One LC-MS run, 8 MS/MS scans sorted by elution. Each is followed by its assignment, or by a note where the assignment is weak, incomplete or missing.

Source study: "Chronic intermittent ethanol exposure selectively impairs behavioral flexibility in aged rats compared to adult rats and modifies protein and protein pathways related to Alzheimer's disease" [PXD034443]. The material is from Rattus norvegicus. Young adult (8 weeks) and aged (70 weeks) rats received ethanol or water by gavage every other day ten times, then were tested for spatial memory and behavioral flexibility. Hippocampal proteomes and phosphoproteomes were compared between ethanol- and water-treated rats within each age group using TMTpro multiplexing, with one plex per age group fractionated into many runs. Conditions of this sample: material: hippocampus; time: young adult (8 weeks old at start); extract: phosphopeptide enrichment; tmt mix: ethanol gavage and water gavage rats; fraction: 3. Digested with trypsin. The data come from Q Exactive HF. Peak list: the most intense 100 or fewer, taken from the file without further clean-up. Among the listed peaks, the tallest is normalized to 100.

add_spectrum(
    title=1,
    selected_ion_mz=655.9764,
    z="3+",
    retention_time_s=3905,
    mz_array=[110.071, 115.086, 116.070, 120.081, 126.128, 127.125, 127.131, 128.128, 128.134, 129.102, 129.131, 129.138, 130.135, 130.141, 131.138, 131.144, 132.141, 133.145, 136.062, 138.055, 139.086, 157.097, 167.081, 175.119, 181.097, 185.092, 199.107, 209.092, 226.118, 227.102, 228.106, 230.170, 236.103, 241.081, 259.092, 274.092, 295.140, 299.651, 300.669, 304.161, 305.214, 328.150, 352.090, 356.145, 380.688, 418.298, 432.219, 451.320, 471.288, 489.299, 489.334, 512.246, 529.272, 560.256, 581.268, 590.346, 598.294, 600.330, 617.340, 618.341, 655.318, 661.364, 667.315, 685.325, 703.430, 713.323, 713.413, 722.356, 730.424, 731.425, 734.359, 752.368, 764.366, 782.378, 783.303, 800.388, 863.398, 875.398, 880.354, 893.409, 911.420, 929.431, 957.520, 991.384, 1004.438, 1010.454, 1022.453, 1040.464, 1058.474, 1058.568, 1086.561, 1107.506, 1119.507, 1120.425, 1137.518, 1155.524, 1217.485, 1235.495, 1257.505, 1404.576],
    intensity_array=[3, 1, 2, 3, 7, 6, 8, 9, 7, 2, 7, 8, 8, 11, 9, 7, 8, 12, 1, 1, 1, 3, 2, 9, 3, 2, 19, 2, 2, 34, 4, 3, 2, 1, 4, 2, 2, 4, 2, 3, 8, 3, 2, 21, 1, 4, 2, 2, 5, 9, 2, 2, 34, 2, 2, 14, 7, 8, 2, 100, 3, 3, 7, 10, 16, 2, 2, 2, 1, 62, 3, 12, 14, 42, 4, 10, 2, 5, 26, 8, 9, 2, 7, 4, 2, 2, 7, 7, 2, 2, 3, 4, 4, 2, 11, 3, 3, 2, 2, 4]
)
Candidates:
* [TMTpro]-PSELPEEPSS[Phospho]PQER - 0.98
Annotation:
| m/z | ion |
|---|---|
| 126.128 | tag reporter |
| 127.125 | tag reporter |
| 127.131 | tag reporter |
| 128.128 | tag reporter |
| 128.134 | tag reporter |
| 129.131 | tag reporter |
| 129.138 | tag reporter |
| 130.135 | tag reporter |
| 130.141 | tag reporter |
| 131.138 | tag reporter |
| 131.144 | tag reporter |
| 132.141 | tag reporter |
| 133.145 | tag reporter |
| 157.097 | int PS-28 |
| 167.081 | int PS-18 |
| 175.119 | y1 |
| 185.092 | int PS |
| 199.107 | int PE-28 |
| 209.092 | int PE-18 |
| 226.118 | int PQ |
| 227.102 | int PE |
| 228.106 | int PE iso1 |
| 241.081 | int EE-18 |
| 259.092 | int EE |
| 299.651 | y5-98(2+) |
| 304.161 | y2 |
| 305.214 | whole tag |
| 352.090 | int PSS[Phospho] |
| 356.145 | int PEE |
| 432.219 | y3 |
| 471.288 | b2-18 |
| 489.299 | b2 |
| 512.246 | y4-17 |
| 529.272 | y4 |
| 590.346 | a3 |
| 598.294 | y5-98 |
| 600.330 | b3-18 |
| 618.341 | b3 |
| 685.325 | y6-98 |
| 703.430 | a4 |
| 713.413 | b4-18 |
| 731.425 | b4 |
| 782.378 | y7-98 |
| 783.303 | y6 |
| 880.354 | y7 |
| 911.420 | y8-98 |
| 957.520 | b6 |
| 991.384 | y8-18 |
| 1040.464 | y9-98 |
| 1058.568 | a7 |
| 1086.561 | b7 |
| 1120.425 | y9-18 |
| 1137.518 | y10-98 |
| 1217.485 | y10-18 |
| 1235.495 | y10 |

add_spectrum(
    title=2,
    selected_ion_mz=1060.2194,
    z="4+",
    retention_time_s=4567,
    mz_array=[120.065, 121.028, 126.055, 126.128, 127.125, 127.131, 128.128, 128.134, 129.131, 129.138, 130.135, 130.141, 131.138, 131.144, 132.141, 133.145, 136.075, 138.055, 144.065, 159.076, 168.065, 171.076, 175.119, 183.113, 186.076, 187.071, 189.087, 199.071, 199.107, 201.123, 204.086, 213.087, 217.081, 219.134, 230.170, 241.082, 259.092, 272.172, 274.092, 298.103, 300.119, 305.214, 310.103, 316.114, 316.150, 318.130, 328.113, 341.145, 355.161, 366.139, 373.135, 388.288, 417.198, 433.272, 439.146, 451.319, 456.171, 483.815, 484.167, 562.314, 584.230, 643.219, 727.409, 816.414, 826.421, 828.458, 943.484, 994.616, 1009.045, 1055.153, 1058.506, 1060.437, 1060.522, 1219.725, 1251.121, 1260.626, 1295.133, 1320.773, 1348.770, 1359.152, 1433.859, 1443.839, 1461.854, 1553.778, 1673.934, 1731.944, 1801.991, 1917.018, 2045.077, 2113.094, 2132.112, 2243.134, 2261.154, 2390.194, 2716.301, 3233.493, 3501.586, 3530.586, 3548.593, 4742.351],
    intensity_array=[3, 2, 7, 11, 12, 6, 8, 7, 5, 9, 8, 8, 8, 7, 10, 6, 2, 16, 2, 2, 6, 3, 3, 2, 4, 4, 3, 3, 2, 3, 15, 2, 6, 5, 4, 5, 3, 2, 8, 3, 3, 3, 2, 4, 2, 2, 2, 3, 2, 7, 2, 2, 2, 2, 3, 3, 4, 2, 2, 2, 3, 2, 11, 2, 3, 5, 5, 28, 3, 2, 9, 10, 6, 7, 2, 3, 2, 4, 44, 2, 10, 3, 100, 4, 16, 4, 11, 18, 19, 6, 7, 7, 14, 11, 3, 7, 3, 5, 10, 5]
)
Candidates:
* [TMTpro]-QEK[TMTpro]PQELPDQDQSEEES[Phospho]EEGEEGEEGATSEVT - 0.80
* [TMTpro]-QEK[TMTpro]PQELPDQDQSEEESEEGEEGEEGATS[Phospho]EVT - 0.15
* [TMTpro]-QEK[TMTpro]PQELPDQDQSEEESEEGEEGEEGAT[Phospho]SEVT - 0.05
These differ only in where the modification sits.
Annotation (first sequence):
| m/z | ion |
|---|---|
| 120.065 | y1 |
| 126.128 | tag reporter |
| 127.125 | tag reporter |
| 127.131 | tag reporter |
| 128.128 | tag reporter |
| 128.134 | tag reporter |
| 129.131 | tag reporter |
| 129.138 | tag reporter |
| 130.135 | tag reporter |
| 130.141 | tag reporter |
| 131.138 | tag reporter |
| 131.144 | tag reporter |
| 132.141 | tag reporter |
| 133.145 | tag reporter |
| 159.076 | int EG-28 |
| 171.076 | int TS-18 |
| 187.071 | int EG |
| 189.087 | int TS |
| 199.071 | int SE-18 |
| 201.123 | y2-18 |
| 213.087 | int PD |
| 217.081 | int SE |
| 219.134 | y2 |
| 241.082 | int EE-18 |
| 259.092 | int EE |
| 298.103 | int EEG-18 |
| 300.119 | int TSE-18 |
| 305.214 | whole tag |
| 316.114 | int EEG |
| 316.150 | int SEV |
| 318.130 | int TSE |
| 341.145 | int PDQ |
| 355.161 | int PQE |
| 373.135 | int GEEG |
| 417.198 | y4-18 |
| 433.272 | b1 |
| 456.171 | int PDQD |
| 562.314 | b2 |
| 584.230 | int PDQDQ |
| 828.458 | b9-18(2+) |
| 994.616 | b3 |
| 1219.725 | b5 |
| 1251.121 | b16-18(2+) |
| 1320.773 | a6 |
| 1348.770 | b6 |
| 1359.152 | b18-98(2+) |
| 1433.859 | a7 |
| 1443.839 | b7-18 |
| 1461.854 | b7 |
| 1673.934 | b9 |
| 1801.991 | b10 |
| 1917.018 | b11 |
| 2045.077 | b12 |
| 2132.112 | b13 |
| 2243.134 | b14-18 |
| 2261.154 | b14 |
| 2390.194 | b15 |

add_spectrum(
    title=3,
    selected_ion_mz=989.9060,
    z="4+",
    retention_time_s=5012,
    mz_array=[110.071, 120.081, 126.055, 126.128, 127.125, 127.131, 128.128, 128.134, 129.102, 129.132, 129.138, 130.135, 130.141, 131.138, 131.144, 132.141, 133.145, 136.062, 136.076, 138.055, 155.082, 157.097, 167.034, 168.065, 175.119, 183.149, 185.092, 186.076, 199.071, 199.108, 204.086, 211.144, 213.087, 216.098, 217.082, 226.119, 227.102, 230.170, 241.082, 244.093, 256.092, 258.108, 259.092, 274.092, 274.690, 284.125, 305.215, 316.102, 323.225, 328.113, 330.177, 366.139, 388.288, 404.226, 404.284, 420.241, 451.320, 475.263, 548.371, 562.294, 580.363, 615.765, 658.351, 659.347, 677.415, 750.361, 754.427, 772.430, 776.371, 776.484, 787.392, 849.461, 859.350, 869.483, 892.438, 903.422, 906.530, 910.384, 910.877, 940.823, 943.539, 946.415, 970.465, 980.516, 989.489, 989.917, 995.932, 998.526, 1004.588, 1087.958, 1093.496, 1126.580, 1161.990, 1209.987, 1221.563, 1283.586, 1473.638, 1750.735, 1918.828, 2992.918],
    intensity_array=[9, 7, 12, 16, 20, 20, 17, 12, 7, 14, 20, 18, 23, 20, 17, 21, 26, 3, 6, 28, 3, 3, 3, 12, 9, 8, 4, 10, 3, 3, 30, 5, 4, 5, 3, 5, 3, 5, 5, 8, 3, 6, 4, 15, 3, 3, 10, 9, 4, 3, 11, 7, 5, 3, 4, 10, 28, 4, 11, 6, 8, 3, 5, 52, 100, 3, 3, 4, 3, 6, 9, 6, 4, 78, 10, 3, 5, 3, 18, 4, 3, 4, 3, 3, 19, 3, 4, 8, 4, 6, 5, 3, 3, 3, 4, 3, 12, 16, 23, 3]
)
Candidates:
* [TMTpro]-N[Deamidated]QSDLDDQHDYDS[Phospho]VASDEDT[Phospho]DQEPLPSAGATR - 0.90
Annotation:
| m/z | ion |
|---|---|
| 110.071 | imm. H |
| 126.128 | tag reporter |
| 127.125 | tag reporter |
| 127.131 | tag reporter |
| 128.128 | tag reporter |
| 128.134 | tag reporter |
| 129.132 | tag reporter |
| 129.138 | tag reporter |
| 130.135 | tag reporter |
| 130.141 | tag reporter |
| 131.138 | tag reporter |
| 131.144 | tag reporter |
| 132.141 | tag reporter |
| 133.145 | tag reporter |
| 136.076 | imm. Y |
| 175.119 | y1 |
| 216.098 | int SAG |
| 305.215 | whole tag |
| 330.177 | y7(2+) |
| 404.226 | y4 |
| 420.241 | b1 |
| 475.263 | y5 |
| 562.294 | y6 |
| 659.347 | y7 |
| 750.361 | b4 |
| 754.427 | y8-18 |
| 772.430 | y8 |
| 869.483 | y9 |
| 910.877 | b13-98(2+) |
| 980.516 | y10-18 |
| 995.932 | b15-98(2+) |
| 998.526 | y10 |
| 1093.496 | b7 |
| 1126.580 | y11 |
| 1221.563 | b8 |
| 1473.638 | b10 |

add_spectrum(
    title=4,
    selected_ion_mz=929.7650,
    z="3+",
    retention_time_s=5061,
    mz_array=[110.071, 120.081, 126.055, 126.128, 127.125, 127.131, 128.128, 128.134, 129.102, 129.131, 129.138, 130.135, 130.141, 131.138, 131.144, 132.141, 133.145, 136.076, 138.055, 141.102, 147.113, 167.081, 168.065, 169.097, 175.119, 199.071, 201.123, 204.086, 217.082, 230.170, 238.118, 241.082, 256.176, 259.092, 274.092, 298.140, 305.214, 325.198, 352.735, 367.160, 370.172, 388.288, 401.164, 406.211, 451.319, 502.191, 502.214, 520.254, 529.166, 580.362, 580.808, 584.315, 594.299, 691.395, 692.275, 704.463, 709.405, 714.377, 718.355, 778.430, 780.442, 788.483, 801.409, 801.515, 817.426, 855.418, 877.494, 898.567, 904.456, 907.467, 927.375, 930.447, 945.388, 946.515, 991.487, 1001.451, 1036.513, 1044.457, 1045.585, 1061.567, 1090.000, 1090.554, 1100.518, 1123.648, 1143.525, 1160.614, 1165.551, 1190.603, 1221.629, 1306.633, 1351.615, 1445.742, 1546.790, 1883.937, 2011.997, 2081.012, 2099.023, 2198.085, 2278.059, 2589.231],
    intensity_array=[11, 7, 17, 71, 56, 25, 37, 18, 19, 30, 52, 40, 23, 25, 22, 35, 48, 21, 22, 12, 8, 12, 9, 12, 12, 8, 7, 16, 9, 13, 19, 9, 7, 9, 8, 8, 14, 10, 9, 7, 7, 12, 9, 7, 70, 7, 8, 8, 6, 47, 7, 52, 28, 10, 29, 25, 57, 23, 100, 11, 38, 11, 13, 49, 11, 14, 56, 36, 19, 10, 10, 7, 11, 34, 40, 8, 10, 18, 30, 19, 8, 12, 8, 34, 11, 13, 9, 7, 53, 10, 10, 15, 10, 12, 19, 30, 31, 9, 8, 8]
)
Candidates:
* [TMTpro]-GISSEEEEGEVDS[Phospho]EVELPPSQR isolated at M+1 - 0.25
Annotation:
| m/z | ion |
|---|---|
| 126.128 | tag reporter |
| 127.125 | tag reporter |
| 127.131 | tag reporter |
| 128.128 | tag reporter |
| 128.134 | tag reporter |
| 129.131 | tag reporter |
| 129.138 | tag reporter |
| 130.135 | tag reporter |
| 130.141 | tag reporter |
| 131.138 | tag reporter |
| 131.144 | tag reporter |
| 132.141 | tag reporter |
| 133.145 | tag reporter |
| 175.119 | y1 |
| 305.214 | whole tag |
| 584.315 | y5 |
| 778.430 | b5 |
| 907.467 | b6 |
| 1036.513 | b7 |
| 1165.551 | b8 |
| 1351.615 | b10 |

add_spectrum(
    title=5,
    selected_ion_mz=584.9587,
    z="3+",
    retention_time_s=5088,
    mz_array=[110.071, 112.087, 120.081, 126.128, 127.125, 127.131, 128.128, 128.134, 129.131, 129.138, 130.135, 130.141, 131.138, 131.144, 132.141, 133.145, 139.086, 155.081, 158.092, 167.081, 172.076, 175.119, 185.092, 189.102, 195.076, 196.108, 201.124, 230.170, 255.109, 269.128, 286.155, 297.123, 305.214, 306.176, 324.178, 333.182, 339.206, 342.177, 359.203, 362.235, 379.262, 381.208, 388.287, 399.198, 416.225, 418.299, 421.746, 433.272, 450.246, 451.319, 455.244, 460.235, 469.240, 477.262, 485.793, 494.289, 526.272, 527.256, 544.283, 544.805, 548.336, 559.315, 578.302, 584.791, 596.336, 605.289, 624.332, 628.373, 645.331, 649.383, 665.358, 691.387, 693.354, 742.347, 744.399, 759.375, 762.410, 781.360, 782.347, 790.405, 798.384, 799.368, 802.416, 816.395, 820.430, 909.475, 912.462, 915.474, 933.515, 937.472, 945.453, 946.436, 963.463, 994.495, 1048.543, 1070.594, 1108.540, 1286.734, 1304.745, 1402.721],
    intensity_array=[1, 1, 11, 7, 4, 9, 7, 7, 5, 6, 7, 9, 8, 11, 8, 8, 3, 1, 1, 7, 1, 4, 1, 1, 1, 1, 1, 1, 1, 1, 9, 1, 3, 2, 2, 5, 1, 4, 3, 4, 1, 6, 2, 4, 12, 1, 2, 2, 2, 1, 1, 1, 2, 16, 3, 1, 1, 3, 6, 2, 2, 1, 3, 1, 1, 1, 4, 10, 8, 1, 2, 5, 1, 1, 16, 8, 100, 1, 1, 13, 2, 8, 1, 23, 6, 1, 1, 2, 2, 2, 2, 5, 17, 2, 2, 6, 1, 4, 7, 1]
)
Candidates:
* [TMTpro]-GDFS[Dehydrated]PFGNTQGPSR - 0.85
Annotation:
| m/z | ion |
|---|---|
| 112.087 | imm. R-17 |
| 120.081 | imm. F |
| 126.128 | tag reporter |
| 127.125 | tag reporter |
| 127.131 | tag reporter |
| 128.128 | tag reporter |
| 128.134 | tag reporter |
| 129.131 | tag reporter |
| 129.138 | tag reporter |
| 130.135 | tag reporter |
| 130.141 | tag reporter |
| 131.138 | tag reporter |
| 131.144 | tag reporter |
| 132.141 | tag reporter |
| 133.145 | tag reporter |
| 158.092 | y1-17 |
| 175.119 | y1 |
| 305.214 | whole tag |
| 342.177 | y3-17 |
| 359.203 | y3 |
| 362.235 | b1 |
| 399.198 | y4-17 |
| 416.225 | y4 |
| 477.262 | b2 |
| 526.272 | y5-18 |
| 527.256 | y5-17 |
| 544.283 | y5 |
| 596.336 | a3 |
| 624.332 | b3 |
| 645.331 | y6 |
| 665.358 | a4 |
| 693.354 | b4 |
| 742.347 | y7-17 |
| 759.375 | y7 |
| 762.410 | a5 |
| 790.405 | b5 |
| 798.384 | y8-18 |
| 799.368 | y8-17 |
| 816.395 | y8 |
| 909.475 | a6 |
| 937.472 | b6 |
| 945.453 | y9-18 |
| 946.436 | y9-17 |
| 963.463 | y9 |
| 994.495 | b7 |
| 1108.540 | b8 |

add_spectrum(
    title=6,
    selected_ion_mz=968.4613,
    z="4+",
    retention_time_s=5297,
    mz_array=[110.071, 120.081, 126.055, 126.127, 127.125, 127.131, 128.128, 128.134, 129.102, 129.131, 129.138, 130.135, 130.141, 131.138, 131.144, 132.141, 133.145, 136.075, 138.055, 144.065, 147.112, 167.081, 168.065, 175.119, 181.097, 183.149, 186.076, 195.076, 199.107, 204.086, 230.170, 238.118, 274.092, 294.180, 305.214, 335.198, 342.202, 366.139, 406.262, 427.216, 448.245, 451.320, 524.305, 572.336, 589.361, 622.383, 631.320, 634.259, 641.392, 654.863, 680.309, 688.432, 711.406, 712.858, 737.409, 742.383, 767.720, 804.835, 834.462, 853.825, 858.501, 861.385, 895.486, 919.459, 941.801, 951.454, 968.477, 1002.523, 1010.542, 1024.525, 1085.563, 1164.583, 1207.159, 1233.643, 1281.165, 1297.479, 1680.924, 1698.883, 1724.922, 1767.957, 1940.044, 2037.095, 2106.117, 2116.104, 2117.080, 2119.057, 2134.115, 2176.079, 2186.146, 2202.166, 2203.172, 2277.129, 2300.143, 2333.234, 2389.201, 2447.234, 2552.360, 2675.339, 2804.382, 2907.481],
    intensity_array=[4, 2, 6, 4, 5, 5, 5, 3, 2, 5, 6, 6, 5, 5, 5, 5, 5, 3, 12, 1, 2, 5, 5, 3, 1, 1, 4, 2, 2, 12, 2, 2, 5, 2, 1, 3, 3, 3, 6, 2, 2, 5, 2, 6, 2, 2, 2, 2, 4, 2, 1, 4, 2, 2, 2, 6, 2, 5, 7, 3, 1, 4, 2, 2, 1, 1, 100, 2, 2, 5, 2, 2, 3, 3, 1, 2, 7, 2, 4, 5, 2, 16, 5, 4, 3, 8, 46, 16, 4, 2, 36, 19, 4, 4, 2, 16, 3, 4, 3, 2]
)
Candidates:
* [TMTpro]-TPS[Phospho]PPEEAS[Phospho]PLPS[Phospho]PTASPNHTLAPASPAPVRPR - 0.85
Annotation:
| m/z | ion |
|---|---|
| 110.071 | imm. H |
| 126.127 | tag reporter |
| 127.125 | tag reporter |
| 127.131 | tag reporter |
| 128.128 | tag reporter |
| 128.134 | tag reporter |
| 129.131 | tag reporter |
| 129.138 | tag reporter |
| 130.135 | tag reporter |
| 130.141 | tag reporter |
| 131.138 | tag reporter |
| 131.144 | tag reporter |
| 132.141 | tag reporter |
| 133.145 | tag reporter |
| 175.119 | y1 |
| 305.214 | whole tag |
| 406.262 | b1 |
| 524.305 | y10(2+) |
| 572.336 | b3-98 |
| 767.720 | y22(3+) |
| 895.486 | b6-98 |
| 1010.542 | y20-17(2+) |
| 1024.525 | b7-98 |
| 1207.159 | y24-98(2+) |
| 1680.924 | y16 |
| 1767.957 | y17 |
| 1940.044 | y19 |
| 2037.095 | y20 |
| 2106.117 | y21-98 |
| 2203.172 | y22-98 |

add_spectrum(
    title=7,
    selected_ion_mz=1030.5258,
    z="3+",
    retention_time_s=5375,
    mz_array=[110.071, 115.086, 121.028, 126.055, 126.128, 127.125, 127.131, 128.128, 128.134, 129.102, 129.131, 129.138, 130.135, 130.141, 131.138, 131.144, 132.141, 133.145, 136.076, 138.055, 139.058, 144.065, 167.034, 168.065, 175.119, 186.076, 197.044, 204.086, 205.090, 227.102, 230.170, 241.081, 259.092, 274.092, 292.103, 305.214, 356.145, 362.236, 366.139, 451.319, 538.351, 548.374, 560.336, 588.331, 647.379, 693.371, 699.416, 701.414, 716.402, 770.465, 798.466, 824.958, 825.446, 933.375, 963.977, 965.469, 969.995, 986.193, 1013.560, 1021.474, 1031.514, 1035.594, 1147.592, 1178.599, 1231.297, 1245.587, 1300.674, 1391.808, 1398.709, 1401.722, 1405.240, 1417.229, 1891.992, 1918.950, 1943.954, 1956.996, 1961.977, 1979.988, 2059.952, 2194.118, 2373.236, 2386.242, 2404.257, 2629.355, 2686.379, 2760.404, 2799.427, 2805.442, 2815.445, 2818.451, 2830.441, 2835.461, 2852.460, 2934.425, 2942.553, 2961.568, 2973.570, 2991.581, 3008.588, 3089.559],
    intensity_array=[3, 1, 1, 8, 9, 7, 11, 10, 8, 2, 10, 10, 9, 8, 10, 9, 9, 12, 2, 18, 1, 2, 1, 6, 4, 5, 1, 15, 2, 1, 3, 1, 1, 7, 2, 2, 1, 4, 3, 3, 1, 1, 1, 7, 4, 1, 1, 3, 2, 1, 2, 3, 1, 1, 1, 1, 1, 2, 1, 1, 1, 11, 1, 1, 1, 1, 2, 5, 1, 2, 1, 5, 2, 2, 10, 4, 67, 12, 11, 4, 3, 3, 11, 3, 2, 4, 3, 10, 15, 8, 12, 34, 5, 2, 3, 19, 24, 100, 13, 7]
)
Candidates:
* [TMTpro]-GPEPLGS[Phospho]ASSSSQESLRPPAAAPVLGSR - 0.35
* [TMTpro]-GPEPLGSASS[Phospho]SSQESLRPPAAAPVLGSR - 0.15
* [TMTpro]-GPEPLGSASSSS[Phospho]QESLRPPAAAPVLGSR - 0.15
* [TMTpro]-GPEPLGSASSS[Phospho]SQESLRPPAAAPVLGSR - 0.10
These differ only in where the modification sits.
Annotation (first sequence):
| m/z | ion |
|---|---|
| 126.128 | tag reporter |
| 127.125 | tag reporter |
| 127.131 | tag reporter |
| 128.128 | tag reporter |
| 128.134 | tag reporter |
| 129.131 | tag reporter |
| 129.138 | tag reporter |
| 130.135 | tag reporter |
| 130.141 | tag reporter |
| 131.138 | tag reporter |
| 131.144 | tag reporter |
| 132.141 | tag reporter |
| 133.145 | tag reporter |
| 175.119 | y1 |
| 305.214 | whole tag |
| 362.236 | b1 |
| 560.336 | a3 |
| 588.331 | b3 |
| 699.416 | y7 |
| 798.466 | b5 |
| 824.958 | y16(2+) |
| 1035.594 | y11 |
| 1391.808 | y14 |
| 1891.992 | y19-18 |
| 1956.996 | b17-98 |
| 2194.118 | y23-98 |
| 2404.257 | y25-98 |
| 3089.559 | parent |

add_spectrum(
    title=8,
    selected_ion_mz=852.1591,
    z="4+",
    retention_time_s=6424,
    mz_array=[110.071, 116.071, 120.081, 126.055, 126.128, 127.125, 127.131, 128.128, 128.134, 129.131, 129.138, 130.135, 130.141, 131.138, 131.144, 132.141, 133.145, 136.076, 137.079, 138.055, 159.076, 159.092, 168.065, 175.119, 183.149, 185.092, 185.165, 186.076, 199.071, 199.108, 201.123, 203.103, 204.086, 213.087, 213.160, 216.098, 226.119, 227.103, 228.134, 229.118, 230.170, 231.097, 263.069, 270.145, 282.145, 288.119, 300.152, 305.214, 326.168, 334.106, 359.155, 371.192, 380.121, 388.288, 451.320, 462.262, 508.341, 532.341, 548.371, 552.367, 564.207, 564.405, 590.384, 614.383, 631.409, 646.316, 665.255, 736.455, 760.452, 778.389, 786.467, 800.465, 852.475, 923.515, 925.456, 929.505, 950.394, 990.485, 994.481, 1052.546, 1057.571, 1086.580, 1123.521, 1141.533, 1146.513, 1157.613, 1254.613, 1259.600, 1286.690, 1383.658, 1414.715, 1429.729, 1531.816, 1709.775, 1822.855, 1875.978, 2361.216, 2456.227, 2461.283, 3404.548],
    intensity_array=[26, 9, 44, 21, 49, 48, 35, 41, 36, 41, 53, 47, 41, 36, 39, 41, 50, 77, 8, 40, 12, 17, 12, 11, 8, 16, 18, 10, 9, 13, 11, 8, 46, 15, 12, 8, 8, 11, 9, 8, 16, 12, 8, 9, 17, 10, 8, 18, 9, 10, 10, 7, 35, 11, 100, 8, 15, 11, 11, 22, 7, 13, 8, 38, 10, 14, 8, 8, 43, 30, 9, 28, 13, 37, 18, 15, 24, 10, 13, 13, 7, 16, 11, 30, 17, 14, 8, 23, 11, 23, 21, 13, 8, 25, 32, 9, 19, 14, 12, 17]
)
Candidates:
* [TMTpro]-QVVEYYASQGISPGAPRPST[Phospho]PAVTPSPS[Phospho]P isolated at M+1 - 0.15
* [TMTpro]-QVVEYYASQGISPGAPRPST[Phospho]PAVTPS[Phospho]PSP isolated at M+1 - 0.10
* [TMTpro]-QVVEYYASQGIS[Phospho]PGAPRPSTPAVTPSPS[Phospho]P isolated at M+1 - 0.10
* [TMTpro]-QVVEYYASQGIS[Phospho]PGAPRPSTPAVTPS[Phospho]PSP isolated at M+1 - 0.10
These differ only in where the modification sits.
Annotation (first sequence):
| m/z | ion |
|---|---|
| 116.071 | y1 |
| 126.128 | tag reporter |
| 127.125 | tag reporter |
| 127.131 | tag reporter |
| 128.128 | tag reporter |
| 128.134 | tag reporter |
| 129.131 | tag reporter |
| 129.138 | tag reporter |
| 130.135 | tag reporter |
| 130.141 | tag reporter |
| 131.138 | tag reporter |
| 131.144 | tag reporter |
| 132.141 | tag reporter |
| 133.145 | tag reporter |
| 136.076 | imm. Y |
| 137.079 | imm. Y iso1 |
| 185.092 | y2-98 |
| 226.119 | int PGA |
| 282.145 | y3-98 |
| 305.214 | whole tag |
| 380.121 | y3 |
| 532.341 | b2 |
| 564.207 | y5 |
| 614.383 | b3-17 |
| 631.409 | b3 |
| 665.255 | y6 |
| 760.452 | b4 |
| 923.515 | b5 |
| 1086.580 | b6 |
| 1157.613 | b7 |
| 1429.729 | b10 |